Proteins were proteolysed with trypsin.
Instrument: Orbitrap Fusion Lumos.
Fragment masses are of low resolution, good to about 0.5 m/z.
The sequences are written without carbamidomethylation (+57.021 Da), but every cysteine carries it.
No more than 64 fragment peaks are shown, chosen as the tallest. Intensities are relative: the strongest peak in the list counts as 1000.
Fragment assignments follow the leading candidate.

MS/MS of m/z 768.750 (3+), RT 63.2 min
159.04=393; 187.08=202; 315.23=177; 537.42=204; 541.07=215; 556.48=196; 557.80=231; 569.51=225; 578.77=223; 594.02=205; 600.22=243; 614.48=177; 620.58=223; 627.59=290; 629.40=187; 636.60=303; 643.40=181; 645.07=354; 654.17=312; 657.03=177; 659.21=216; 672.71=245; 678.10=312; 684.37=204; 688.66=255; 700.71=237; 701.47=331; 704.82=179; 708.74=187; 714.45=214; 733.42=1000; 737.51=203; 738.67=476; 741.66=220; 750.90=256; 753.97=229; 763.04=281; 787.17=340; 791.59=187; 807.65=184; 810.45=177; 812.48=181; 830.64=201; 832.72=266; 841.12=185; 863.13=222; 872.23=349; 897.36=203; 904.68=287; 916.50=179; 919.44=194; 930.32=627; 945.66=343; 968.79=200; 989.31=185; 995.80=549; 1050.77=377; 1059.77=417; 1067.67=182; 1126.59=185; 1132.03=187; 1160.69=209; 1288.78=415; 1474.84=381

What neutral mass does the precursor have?
(m/z − 1.00728) × 3 = 2303.228 Da.

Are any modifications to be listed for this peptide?
Negative.

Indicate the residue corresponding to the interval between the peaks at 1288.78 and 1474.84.
The two peaks differ by 186.06; this matches tryptophan (W), residue mass 186.08.

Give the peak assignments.
733.42 (y7+); 945.66 (y9+); 1160.69 (y11+); 1288.78 (y13+); 645.07 (y13++); 1474.84 (y14+); 930.32 (y18++); 620.58 (y18+++); 995.80 (y19++); 1059.77 (y20++); 187.08 (b2+); 315.23 (b3+); 1050.77 (y20-H2O++); 600.22 (b6-H2O+); 714.45 (b7-NH3+); 812.48 (b8-H2O+); 1126.59 (b11-H2O+); 537.42 (y5+ or y10++); 763.04 (precursor-H2O+++); 159.04 (imm W)

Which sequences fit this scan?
{"SVQMDGLVWGASKLVPVGYGIK": 0.99}

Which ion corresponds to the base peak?
mz=733.42; ion=y7+; description=the last 7 residues (PVGYGIK), charge 1+

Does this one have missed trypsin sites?
The count is 1, after K13.